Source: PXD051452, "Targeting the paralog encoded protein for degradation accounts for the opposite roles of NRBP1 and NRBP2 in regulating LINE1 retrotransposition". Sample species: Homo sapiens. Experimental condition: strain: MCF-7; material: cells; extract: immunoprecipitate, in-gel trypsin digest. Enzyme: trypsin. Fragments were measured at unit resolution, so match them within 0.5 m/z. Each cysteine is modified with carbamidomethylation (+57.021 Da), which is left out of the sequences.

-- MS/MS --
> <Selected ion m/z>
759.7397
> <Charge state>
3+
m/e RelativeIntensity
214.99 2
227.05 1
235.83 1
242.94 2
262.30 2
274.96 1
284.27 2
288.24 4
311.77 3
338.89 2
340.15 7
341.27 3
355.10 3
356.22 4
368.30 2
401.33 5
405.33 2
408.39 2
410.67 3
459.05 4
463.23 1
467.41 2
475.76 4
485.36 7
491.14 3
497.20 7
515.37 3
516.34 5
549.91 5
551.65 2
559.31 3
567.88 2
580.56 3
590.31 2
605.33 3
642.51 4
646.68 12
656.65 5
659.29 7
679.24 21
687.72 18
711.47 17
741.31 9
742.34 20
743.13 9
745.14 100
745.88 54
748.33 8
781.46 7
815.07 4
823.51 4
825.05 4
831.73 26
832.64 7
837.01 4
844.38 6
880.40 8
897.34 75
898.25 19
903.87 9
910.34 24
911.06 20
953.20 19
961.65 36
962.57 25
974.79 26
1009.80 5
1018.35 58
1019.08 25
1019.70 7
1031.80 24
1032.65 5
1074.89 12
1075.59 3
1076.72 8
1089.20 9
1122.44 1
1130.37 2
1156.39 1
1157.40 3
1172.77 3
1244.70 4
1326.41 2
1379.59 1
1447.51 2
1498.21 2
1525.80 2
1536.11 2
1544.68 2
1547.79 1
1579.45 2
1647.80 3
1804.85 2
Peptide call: (+26.02)-TDLEMQIEGLKEELAYLKK, leaning, 80%; alternatively something unlisted, doubtful, 20%
Precursor neutral mass: 2276.197 Da
Ions assigned:
311.77 y5^2+
497.20 y8^2+ +EEL
646.68 y11^2+ +GLK
831.73 y14^2+ +QIE
897.34 y15^2+ +M
961.65 y16^2+ +E
1018.35 y17^2+ +L
679.24 y17^3+
1075.59 y18^2+ +D
356.22 b3 +(+26.02)-TDL
485.36 b4 +E
605.33 y5-NH3